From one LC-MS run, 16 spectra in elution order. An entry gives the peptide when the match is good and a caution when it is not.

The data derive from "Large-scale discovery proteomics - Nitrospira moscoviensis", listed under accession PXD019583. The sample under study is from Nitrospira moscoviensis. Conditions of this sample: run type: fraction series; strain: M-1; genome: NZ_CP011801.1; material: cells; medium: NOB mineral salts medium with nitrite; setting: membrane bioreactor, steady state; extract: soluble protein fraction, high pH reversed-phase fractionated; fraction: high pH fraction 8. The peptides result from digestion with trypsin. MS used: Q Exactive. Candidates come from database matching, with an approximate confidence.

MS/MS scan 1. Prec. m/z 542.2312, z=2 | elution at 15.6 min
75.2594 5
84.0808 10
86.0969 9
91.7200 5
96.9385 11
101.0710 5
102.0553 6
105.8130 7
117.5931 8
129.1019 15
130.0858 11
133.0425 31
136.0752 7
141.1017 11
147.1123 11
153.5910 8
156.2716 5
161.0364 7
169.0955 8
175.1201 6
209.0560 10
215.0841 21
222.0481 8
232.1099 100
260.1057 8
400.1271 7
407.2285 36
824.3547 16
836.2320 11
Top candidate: C[+57.0215]VEQC[+57.0215]PYK, 90%
Elemental formula: C45H70N12O15S2 | Protein match: Putative Nitrite oxidoreductase, beta subunit (NITMOv2_4533, A0A0K2GJX9) | Protein positions: 225-232 | Protein's organism: Nitrospira moscoviensis | Order not fixed by the main ion series: C1-V2, E3-C5, P6-Y7
Ions assigned: K-NH3 immonium 84.0808, Q immonium 101.0710, E immonium 102.0553, y1-H2O 129.1019, y1-NH3 130.0858, a1 133.0425, Y immonium 136.0752, y1 147.1123, a2 232.1099, b2 260.1057, y3 407.2285, y6 824.3547

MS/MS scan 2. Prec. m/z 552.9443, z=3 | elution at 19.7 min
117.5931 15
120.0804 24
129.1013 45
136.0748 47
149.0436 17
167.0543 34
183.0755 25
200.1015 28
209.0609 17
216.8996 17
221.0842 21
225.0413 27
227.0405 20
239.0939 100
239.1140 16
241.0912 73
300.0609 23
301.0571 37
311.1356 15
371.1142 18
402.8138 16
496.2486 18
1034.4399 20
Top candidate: AQQAFYQHGLQHTK, 60%
Ions assigned: F immonium 120.0804, y1-H2O 129.1013, Y immonium 136.0748, b2-NH3 183.0755, b2 200.1015, b3-NH3 311.1356, y4-NH3 496.2486

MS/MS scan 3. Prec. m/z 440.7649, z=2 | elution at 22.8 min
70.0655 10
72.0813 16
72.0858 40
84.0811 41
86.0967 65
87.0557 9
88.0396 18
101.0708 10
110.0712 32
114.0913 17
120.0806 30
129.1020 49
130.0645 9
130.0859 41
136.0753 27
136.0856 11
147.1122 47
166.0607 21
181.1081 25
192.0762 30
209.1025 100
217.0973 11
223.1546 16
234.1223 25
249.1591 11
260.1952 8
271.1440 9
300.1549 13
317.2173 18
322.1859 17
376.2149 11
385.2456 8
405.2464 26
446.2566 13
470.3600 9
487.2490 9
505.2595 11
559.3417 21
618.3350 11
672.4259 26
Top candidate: AHILEGLK, 99%
Elemental formula: C40H69N11O11 | Protein match: DNA gyrase subunit A (gyrA, A0A0K2G694) | Protein positions: 377-384 | Protein's organism: Nitrospira moscoviensis | Order not fixed by the main ion series: none
Ions assigned: K-NH3 immonium 84.0811, L/I immonium 86.0967, H immonium 110.0712, y1-H2O 129.1020, y1-NH3 130.0859, y1 147.1122, a2 181.1081, b2 209.1025, y2 260.1952, int LEG 300.1549, y3 317.2173, b3 322.1859, y7^2 405.2464, y4 446.2566, y5 559.3417, y6 672.4259

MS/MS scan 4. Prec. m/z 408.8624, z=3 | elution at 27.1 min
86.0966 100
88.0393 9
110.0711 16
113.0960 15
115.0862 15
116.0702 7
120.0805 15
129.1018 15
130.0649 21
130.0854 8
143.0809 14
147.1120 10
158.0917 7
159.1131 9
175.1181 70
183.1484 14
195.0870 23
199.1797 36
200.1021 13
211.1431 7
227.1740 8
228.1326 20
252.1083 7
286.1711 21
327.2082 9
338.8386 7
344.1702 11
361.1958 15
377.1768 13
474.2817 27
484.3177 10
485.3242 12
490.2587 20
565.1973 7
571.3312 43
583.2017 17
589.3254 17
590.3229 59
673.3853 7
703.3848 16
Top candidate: GHGESDAPLWR, 99%
Elemental formula: C53H77N17O17 | Protein match: Putative 3-oxoadipate enol-lactonase (NITMOv2_4059, A0A0K2GHL3) | Protein positions: 54-64 | Protein's organism: Nitrospira moscoviensis | Order not fixed by the main ion series: G1-H2, E4-D6
Ions assigned: L/I immonium 86.0966, D immonium 88.0393, H immonium 110.0711, y1-NH3 158.0917, y1 175.1181, int PL-CO 183.1484, b2 195.0870, int PL 211.1431, b3 252.1083, y4^2 286.1711, y2-NH3 344.1702, y2 361.1958, y3 474.2817, b6-H2O 565.1973, y4 571.3312, b6 583.2017

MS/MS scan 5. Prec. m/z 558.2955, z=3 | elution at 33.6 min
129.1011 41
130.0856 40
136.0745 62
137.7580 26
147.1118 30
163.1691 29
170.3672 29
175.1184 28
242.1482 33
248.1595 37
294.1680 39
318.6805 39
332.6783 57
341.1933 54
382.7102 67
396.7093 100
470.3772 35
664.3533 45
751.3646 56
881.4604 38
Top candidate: HRLEQQLQQYTTK, 90%
Elemental formula: C72H117N23O23 | Protein match: histidine kinase (NITMOv2_3631, A0A0K2GGD8) | Protein positions: 537-549 | Protein's organism: Nitrospira moscoviensis | Order not fixed by the main ion series: H1-R2, L3-Q5, L7-T11
Ions assigned: y1-H2O 129.1011, y1-NH3 130.0856, Y immonium 136.0745, y1 147.1118, int QL 242.1482, y2 248.1595, b2 294.1680, b5^2 332.6783, b6^2 396.7093, b5 664.3533, y6-NH3 751.3646, y7 881.4604

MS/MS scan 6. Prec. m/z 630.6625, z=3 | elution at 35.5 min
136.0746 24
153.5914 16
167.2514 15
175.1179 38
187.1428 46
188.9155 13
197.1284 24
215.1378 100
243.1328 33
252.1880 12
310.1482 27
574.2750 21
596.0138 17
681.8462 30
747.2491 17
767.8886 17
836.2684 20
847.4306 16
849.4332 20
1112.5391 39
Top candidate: EIITAHIGHANSETLQR, 90%
Elemental formula: C80H132N26O27 | Protein match: DUF3422 domain-containing protein (NITMOv2_3590, A0A0K2GH96) | Protein positions: 247-263 | Protein's organism: Nitrospira moscoviensis | Order not fixed by the main ion series: E1-I2, T4-A5, H6-I7, G8-A10, N11-Q16
Ions assigned: y1 175.1179, a2 215.1378, b2 243.1328, int TAH 310.1482, y12^2 681.8462, y14^2 767.8886, y7 847.4306, b16-H2O^2 849.4332, y10 1112.5391

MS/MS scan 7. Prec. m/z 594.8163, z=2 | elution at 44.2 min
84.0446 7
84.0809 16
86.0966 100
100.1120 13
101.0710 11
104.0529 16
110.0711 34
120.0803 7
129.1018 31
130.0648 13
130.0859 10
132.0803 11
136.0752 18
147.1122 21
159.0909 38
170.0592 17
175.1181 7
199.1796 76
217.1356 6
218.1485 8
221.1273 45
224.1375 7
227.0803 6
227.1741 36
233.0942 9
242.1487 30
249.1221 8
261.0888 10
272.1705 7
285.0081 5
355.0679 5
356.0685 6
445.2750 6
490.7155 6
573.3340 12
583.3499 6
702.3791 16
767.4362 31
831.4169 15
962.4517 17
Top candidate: LLMEEGANIAK, 99%
Elemental formula: C51H89N13O17S | Protein match: Succinate--CoA ligase [ADP-forming] subunit beta (sucC, A0A0K2G945) | Protein positions: 96-106 | Protein's organism: Nitrospira moscoviensis | Order not fixed by the main ion series: G6-A7, N8-I9
Ions assigned: E-H2O immonium 84.0446, K-NH3 immonium 84.0809, L/I immonium 86.0966, M immonium 104.0529, y1-H2O 129.1018, y1-NH3 130.0859, y1 147.1122, a2 199.1796, y2 218.1485, b2 227.1741, int ME-CO 233.0942, int ME 261.0888, y4 445.2750, y6 573.3340, y7 702.3791, y8 831.4169, y9 962.4517

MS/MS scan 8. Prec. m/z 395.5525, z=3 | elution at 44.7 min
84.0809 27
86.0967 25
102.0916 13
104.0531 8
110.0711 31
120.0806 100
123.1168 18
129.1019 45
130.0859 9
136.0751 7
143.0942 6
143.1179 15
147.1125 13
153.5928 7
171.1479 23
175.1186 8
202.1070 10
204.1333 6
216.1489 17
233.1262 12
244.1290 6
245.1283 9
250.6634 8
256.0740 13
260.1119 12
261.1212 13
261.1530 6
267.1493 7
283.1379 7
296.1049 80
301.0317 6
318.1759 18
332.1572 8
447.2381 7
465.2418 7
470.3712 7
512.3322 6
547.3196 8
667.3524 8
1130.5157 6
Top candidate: LKPYAFFGNK, 90%
Elemental formula: C59H85N13O13 | Protein match: phenylalanine--tRNA ligase (pheT, A0A0K2G731) | Protein positions: 79-88 | Protein's organism: Nitrospira moscoviensis | Order not fixed by the main ion series: L1-F6
Ions assigned: K-NH3 immonium 84.0809, L/I immonium 86.0967, F immonium 120.0806, y1-H2O 129.1019, y1-NH3 130.0859, Y immonium 136.0751, y1 147.1125, y4^2 233.1262, y2-NH3 244.1290, y2 261.1530, y3 318.1759, int PYA 332.1572, y4 465.2418

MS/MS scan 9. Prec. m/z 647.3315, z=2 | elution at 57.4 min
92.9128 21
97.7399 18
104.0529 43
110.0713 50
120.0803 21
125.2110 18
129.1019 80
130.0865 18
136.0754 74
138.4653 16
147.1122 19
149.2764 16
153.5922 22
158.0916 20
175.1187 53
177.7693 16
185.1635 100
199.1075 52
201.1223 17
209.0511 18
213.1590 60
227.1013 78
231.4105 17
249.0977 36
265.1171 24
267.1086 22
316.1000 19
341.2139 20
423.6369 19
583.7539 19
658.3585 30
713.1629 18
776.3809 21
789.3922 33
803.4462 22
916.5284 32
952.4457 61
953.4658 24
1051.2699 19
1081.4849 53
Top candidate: VLEYMNQLAGR, 90%
Elemental formula: C56H92N16O17S | Protein match: Putative cation efflux system protein SilA (silA, A0A0K2GBM3) | Protein positions: 110-120 | Protein's organism: Nitrospira moscoviensis | Order not fixed by the main ion series: V1-L2, E3-Y4, N6-G10
Ions assigned: M immonium 104.0529, Y immonium 136.0754, y1-NH3 158.0916, y1 175.1187, a2 185.1635, b2 213.1590, y6 658.3585, y7 789.3922

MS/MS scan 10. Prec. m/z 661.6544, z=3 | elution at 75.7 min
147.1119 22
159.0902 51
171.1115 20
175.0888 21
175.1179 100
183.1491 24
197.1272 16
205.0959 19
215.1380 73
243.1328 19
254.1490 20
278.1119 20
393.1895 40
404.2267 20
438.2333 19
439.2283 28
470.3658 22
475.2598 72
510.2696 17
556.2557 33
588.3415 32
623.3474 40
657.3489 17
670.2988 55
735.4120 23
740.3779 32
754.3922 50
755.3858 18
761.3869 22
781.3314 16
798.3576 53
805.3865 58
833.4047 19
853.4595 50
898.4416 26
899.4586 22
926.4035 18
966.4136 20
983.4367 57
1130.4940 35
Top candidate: IPGVGQAMVFGQQNYSMR, 99%
Elemental formula: C86H135N25O25S2 | Protein match: Multidrug efflux system protein (NITMOv2_0025, A0A0K2G6J6) | Protein positions: 170-187 | Protein's organism: Nitrospira moscoviensis | Order not fixed by the main ion series: I1-A7, S16-M17
Ions assigned: y1 175.1179, a2 183.1491, int FG 205.0959, int PGV 254.1490, int NY 278.1119, y3 393.1895, int PGVGQ 439.2283, int PGVGQA 510.2696, y4 556.2557, b7 623.3474, y5 670.2988, b8 754.3922, y6-NH3 781.3314, y6 798.3576, b9 853.4595, y7 926.4035, y8-NH3 966.4136, y8 983.4367, y9 1130.4940

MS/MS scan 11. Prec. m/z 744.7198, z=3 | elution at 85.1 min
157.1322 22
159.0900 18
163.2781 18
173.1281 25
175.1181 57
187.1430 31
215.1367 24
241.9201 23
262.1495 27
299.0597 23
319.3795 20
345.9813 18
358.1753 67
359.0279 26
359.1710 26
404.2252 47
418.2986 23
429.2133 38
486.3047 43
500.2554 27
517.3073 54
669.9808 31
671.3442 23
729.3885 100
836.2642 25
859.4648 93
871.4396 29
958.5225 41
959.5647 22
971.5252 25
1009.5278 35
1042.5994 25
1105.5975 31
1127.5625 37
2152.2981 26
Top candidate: MNARPTISAGQFVDNLLATGR, 90%
Elemental formula: C95H158N30O30S | Protein match: Uncharacterized protein (NITMOv2_3123, A0A0K2GFZ0) | Protein positions: 1-21 | Protein's organism: Nitrospira moscoviensis | Order not fixed by the main ion series: M1-S8, A9-G10, D14-L16, A18-G20
Ions assigned: y1 175.1181, y4 404.2252, b10^2 500.2554, y5 517.3073, y8 859.4648, b8 871.4396, y9 958.5225, y10 1105.5975, b11 1127.5625

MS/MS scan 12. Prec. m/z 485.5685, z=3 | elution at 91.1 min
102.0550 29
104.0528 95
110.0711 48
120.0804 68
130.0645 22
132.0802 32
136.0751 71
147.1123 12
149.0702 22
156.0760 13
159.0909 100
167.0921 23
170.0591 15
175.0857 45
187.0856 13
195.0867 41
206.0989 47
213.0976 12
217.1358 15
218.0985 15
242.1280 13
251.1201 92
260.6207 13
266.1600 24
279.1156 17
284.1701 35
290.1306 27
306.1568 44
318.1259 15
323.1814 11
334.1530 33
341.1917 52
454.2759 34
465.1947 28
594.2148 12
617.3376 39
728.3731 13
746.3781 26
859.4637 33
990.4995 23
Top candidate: MFWMLEYLGHK, 99%
Elemental formula: C70H99N15O15S2 | Protein match: Sulfurtransferase (NITMOv2_3597, A0A0K2GGM9) | Protein positions: 98-108 | Protein's organism: Nitrospira moscoviensis | Order not fixed by the main ion series: M1-F2
Ions assigned: E immonium 102.0550, M immonium 104.0528, H immonium 110.0711, F immonium 120.0804, Y immonium 136.0751, y1 147.1123, W immonium 159.0909, int GH-CO 167.0921, int GH 195.0867, a2 251.1201, y2-H2O 266.1600, b2 279.1156, y2 284.1701, int WM-CO 290.1306, int FW-CO 306.1568, int WM 318.1259, y3-H2O 323.1814, int FW 334.1530, y3 341.1917, y4 454.2759, b3 465.1947, y5 617.3376, y6-H2O 728.3731, y6 746.3781, y7 859.4637, y8 990.4995

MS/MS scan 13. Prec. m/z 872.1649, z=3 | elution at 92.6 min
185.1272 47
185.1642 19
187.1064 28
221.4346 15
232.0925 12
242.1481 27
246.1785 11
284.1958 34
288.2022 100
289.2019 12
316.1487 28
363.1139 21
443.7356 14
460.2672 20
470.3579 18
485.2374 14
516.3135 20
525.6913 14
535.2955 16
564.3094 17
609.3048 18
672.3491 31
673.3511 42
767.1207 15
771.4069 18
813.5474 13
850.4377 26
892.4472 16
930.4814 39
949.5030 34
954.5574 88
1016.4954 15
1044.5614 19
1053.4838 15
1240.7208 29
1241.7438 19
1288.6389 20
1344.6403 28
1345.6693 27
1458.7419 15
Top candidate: SVEVGHQLVLQALGTKPLLDLDLR, 90%
Elemental formula: C117H200N32O35 | Protein match: Nicotinate-nucleotide--dimethylbenzimidazole phosphoribosyltransferase (cobT, A0A0K2GBR3) | Protein positions: 292-315 | Protein's organism: Nitrospira moscoviensis | Order not fixed by the main ion series: S1-V2, V4-L8, L10-L13, G14-K16, P17-D20, L21-D22, L23-R24
Ions assigned: b2 187.1064, int ALG 242.1481, y2 288.2022, b3 316.1487, y4 516.3135, y21^3 767.1207, b8 850.4377, b9 949.5030, y8 954.5574, y11 1240.7208

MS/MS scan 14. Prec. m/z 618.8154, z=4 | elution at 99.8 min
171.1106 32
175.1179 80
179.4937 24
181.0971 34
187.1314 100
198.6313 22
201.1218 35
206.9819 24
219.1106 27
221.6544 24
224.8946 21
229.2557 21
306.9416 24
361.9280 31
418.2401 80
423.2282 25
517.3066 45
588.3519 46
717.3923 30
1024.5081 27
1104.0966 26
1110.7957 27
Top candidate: FFGDWLHTHYGPLLAEAVATAR, 60%
Ions assigned: y1 175.1179, y4 418.2401, y5 517.3066, y6 588.3519, y7 717.3923

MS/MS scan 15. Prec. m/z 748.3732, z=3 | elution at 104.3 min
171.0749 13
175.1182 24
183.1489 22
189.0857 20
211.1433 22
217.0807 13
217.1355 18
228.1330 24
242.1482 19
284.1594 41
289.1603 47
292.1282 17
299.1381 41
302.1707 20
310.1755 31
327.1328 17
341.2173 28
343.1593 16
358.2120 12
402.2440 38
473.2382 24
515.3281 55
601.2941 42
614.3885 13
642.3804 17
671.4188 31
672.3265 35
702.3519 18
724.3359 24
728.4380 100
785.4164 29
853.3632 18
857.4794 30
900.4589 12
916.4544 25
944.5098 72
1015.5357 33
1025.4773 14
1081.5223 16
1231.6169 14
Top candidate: YYGTVDATPLFVMLAGAYYK, 90%
Elemental formula: C108H155N21O29S | Protein match: Putative Amylo-alpha-1,6-glucosidase (NITMOv2_2514, A0A0K2GEB6) | Protein positions: 365-384 | Protein's organism: Nitrospira moscoviensis | Order not fixed by the main ion series: G3-L10, G16-A17, Y19-K20
Ions assigned: int LAG 242.1482, int GAY 292.1282, a2 299.1381, y2 310.1755, b2 327.1328, int PLF 358.2120, y3 473.2382, y5 601.2941, y6 672.3265, y7 785.4164, b8-H2O 853.3632, y8 916.4544, y9 1015.5357, b10 1081.5223

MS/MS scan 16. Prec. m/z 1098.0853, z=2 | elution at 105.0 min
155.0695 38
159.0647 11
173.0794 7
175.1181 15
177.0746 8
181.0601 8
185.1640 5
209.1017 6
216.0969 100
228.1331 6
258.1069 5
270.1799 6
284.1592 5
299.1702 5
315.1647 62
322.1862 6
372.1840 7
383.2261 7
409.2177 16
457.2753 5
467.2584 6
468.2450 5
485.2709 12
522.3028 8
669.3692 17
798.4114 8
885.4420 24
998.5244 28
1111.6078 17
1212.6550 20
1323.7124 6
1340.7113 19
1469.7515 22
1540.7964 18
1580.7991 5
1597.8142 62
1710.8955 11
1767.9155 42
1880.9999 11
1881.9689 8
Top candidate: SQVIGLGAEQTILSEFLSFR, 99%
Elemental formula: C99H159N25O31 | Protein match: PorV/PorQ family protein (NITMOv2_2288, A0A0K2GCV8) | Protein positions: 297-316 | Protein's organism: Nitrospira moscoviensis | Order not fixed by the main ion series: S1-Q2
Ions assigned: y1 175.1181, b2 216.0969, int QV 228.1331, int EQ 258.1069, int VIG 270.1799, int GLGA 299.1702, b3 315.1647, y2 322.1862, y3 409.2177, a5 457.2753, b5-H2O 467.2584, b5-NH3 468.2450, b5 485.2709, y4 522.3028, y5 669.3692, y6 798.4114, y7 885.4420, y8 998.5244, y9 1111.6078, y10 1212.6550, y11 1340.7113, y12 1469.7515, y13 1540.7964, y14-NH3 1580.7991, y14 1597.8142, y15 1710.8955, y16 1767.9155, y17 1880.9999